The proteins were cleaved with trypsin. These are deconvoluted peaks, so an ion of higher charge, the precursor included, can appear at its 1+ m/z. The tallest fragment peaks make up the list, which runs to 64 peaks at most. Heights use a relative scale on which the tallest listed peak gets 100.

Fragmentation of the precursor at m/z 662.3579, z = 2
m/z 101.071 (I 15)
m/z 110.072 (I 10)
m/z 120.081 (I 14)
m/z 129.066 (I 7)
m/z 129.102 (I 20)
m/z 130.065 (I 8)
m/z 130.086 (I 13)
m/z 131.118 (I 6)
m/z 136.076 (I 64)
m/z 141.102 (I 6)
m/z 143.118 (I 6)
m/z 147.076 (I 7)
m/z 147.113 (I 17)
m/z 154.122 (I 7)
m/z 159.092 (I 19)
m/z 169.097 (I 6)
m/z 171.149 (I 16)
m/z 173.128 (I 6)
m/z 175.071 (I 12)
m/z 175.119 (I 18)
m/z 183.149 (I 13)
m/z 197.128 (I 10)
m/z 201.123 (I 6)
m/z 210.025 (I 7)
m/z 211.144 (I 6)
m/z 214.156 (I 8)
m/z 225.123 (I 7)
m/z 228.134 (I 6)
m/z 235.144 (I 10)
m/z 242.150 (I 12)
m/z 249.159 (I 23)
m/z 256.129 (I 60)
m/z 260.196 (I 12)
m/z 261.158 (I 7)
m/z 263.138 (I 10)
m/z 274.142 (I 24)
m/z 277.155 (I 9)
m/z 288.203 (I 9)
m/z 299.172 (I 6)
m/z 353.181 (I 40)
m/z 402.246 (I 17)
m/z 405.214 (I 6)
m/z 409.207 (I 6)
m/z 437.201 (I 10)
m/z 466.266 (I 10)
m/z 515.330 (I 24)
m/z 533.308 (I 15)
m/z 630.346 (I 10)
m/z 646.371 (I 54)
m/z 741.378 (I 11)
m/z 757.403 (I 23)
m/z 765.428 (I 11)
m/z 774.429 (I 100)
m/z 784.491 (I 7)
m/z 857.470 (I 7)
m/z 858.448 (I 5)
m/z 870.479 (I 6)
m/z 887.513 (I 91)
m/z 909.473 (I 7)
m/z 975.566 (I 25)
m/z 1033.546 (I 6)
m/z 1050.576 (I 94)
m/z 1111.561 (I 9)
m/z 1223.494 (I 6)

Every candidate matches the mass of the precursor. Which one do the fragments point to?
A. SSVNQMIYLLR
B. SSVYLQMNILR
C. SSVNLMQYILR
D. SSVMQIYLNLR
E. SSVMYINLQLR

B: SSVYLQMNILR. Compare the matched b and y ions: 5 for A, 10 for B, 5 for C, 7 for D and 5 for E.

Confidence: near certain
Fragment annotation: 101.071 = Q immonium, 136.076 = Y immonium, 147.076 = a2, 175.071 = b2, 175.119 = y1, 214.156 = LQ-CO internal, 228.134 = NI internal, 235.144 = VY-CO internal, 242.150 = LQ internal, 249.159 = YL-CO internal, 256.129 = b3-H2O, 263.138 = VY internal, 274.142 = b3, 277.155 = YL internal, 288.203 = y2, 405.214 = YLQ internal, 409.207 = a4, 437.201 = b4, 515.330 = y4, 646.371 = y5, 757.403 = y6-NH3, 774.429 = y6, 870.479 = y7-NH3, 887.513 = y7, 1033.546 = y8-NH3, 1050.576 = y8